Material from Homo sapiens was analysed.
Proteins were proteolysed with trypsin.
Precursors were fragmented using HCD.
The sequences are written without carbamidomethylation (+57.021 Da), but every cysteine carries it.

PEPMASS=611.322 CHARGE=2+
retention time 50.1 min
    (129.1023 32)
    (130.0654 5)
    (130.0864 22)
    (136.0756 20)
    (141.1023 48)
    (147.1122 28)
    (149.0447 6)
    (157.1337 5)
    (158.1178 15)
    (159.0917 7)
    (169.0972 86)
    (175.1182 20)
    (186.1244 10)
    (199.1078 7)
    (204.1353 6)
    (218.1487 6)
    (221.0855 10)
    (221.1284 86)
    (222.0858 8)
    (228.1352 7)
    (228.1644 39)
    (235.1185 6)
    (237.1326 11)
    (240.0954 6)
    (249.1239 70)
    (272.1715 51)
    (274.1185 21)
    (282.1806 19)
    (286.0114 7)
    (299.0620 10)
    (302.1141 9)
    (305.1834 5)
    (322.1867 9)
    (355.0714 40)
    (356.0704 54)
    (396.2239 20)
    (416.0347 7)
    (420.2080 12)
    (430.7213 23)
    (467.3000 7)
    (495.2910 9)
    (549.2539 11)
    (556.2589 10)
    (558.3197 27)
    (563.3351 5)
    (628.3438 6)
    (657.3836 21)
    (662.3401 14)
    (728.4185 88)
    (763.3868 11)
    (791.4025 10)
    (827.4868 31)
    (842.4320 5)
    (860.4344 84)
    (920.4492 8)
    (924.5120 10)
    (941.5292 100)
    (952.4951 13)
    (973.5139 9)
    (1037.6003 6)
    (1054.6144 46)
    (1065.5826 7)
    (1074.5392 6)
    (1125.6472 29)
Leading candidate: TFIPTIEDTGK (prob. 0.99)
Mods: none
Calculated monoisotopic mass: 1220.6289 Da
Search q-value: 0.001
Protein's organism: Homo sapiens
Measured neutral mass: 1220.629 Da
Residues whose order the peaks leave open: T1-F2
Assigned peaks: 221.1284: a2, 860.4344: y8, 249.1239: b2, 129.1023: y1-H2O, 147.1122: y1, 430.7213: y8++, 130.0864: y1-NH3, 662.3401: y6, 420.2080: y4, 549.2539: y5, 763.3868: y7, 186.1244: y2-H2O, 556.2589: int. PTIED, 973.5139: y9, 204.1353: y2, 305.1834: y3, 842.4320: y8-H2O